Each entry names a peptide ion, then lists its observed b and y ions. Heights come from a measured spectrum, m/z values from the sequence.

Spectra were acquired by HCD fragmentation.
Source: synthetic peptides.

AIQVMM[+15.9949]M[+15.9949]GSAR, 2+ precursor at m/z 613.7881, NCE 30
175.12 <15%>[y1] 185.13 <45%>[b2] 246.16 <8%>[y2]
313.19 <95%>[b3] 333.19 <7%>[y3] 342.64 <11%>[y6++]
390.21 <27%>[y4] 408.16 <27%>[y7++] 412.26 <19%>[b4]
457.70 <3%>[y8++] 521.73 <25%>[y9++] 537.24 <21%>[y5]
578.27 <8%>[y10++] 684.28 <36%>[y6] 690.33 <3%>[b6]
815.32 <100%>[y7] 914.39 <93%>[y8] 1042.45 <50%>[y9]

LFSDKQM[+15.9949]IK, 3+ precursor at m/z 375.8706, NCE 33
147.11 <100%>[y1] 260.20 <27%>[y2] 261.16 <6%>[b2]
332.20 <21%>[y5++] 348.19 <4%>[b3] 389.71 <14%>[y6++]
407.23 <27%>[y3] 433.23 <54%>[y7++] 506.76 <15%>[y8++]
535.29 <26%>[y4] 663.39 <29%>[y5] 778.41 <16%>[y6]
865.44 <21%>[y7]

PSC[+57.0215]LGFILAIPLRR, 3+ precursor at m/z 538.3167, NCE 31
175.12 <11%>[y1] 185.09 <18%>[b2] 271.18 <3%>[y4++]
345.12 <8%>[b3] 419.78 <3%>[y7++] 541.36 <15%>[y4]
549.86 <3%>[y9++] 578.37 <42%>[y10++] 634.91 <32%>[y11++]
654.44 <2%>[y5] 662.30 <2%>[b6] 714.93 <63%>[y12++]
725.48 <3%>[y6] 758.45 <100%>[y13++] 775.38 <3%>[b7]
838.56 <2%>[y7]

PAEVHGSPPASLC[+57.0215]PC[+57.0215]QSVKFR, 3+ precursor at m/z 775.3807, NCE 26
169.10 <1%>[b2] 175.12 <1%>[y1] 298.14 <4%>[b3]
322.19 <1%>[y2] 397.21 <4%>[b4] 450.28 <1%>[y3]
511.27 <12%>[y8++] 515.75 <4%>[b11++] 534.27 <3%>[b5]
572.29 <3%>[b12++] 591.29 <7%>[b6] 636.38 <2%>[y5]
647.82 <1%>[y10++] 652.31 <3%>[b13++] 678.32 <5%>[b7]
691.34 <1%>[y11++] 764.44 <1%>[y6] 775.37 <100%>[b8]
823.91 <13%>[y14++] 867.43 <3%>[y15++] 895.94 <9%>[y16++]
943.46 <1%>[b10] 964.47 <11%>[y17++] 1014.00 <2%>[y18++]
1021.52 <21%>[y8] 1030.50 <3%>[b11] 1143.58 <5%>[b12]
1181.56 <4%>[y9] 1303.61 <2%>[b13]

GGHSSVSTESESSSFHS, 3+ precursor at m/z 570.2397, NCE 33
106.05 <12%>[y1] 243.11 <79%>[y2] 252.11 <13%>[b3]
339.14 <26%>[b4] 357.16 <5%>[b8++] 390.18 <26%>[y3]
426.17 <15%>[b5] 477.21 <29%>[y4] 525.24 <45%>[b6]
564.24 <54%>[y5] 612.27 <25%>[b7] 651.27 <100%>[y6]
713.32 <16%>[b8] 780.32 <28%>[y7] 842.36 <24%>[b9]
867.35 <65%>[y8] 929.40 <6%>[b10] 996.39 <5%>[y9]

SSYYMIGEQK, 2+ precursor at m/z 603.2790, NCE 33
147.11 <9%>[y1] 175.07 <19%>[b2] 275.17 <27%>[y2]
338.13 <21%>[b3] 404.21 <6%>[y3] 461.24 <74%>[y4]
501.20 <7%>[b4] 574.32 <63%>[y5] 632.24 <3%>[b5]
705.36 <100%>[y6] 868.42 <85%>[y7] 1031.49 <25%>[y8]
1118.52 <2%>[y9]

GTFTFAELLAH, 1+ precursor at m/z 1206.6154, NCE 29
156.08 <64%>[y1] 227.11 <55%>[y2] 306.14 <4%>[b3]
340.20 <74%>[y3] 407.19 <17%>[b4] 453.28 <85%>[y4]
554.26 <18%>[b5] 582.32 <44%>[y5] 625.30 <26%>[b6]
653.36 <39%>[y6] 754.34 <78%>[b7] 800.43 <21%>[y7]
867.42 <100%>[b8] 901.48 <15%>[y8] 980.51 <61%>[b9]
1048.55 <8%>[y9] 1051.55 <46%>[b10]

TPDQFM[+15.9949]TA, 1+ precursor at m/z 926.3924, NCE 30
199.11 <19%>[b2] 314.13 <26%>[b3] 338.14 <20%>[y3]
442.19 <100%>[b4] 485.21 <15%>[y4] 589.26 <75%>[b5]
736.30 <39%>[b6] 825.34 <26%>[y7] 837.34 <13%>[b7]

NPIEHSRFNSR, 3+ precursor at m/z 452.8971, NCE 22
212.10 <10%>[b2] 325.19 <13%>[b3] 383.70 <10%>[y6++]
452.23 <58%>[y7++] 454.23 <3%>[b4] 516.75 <100%>[y8++]
573.29 <84%>[y9++] 621.82 <35%>[y10++]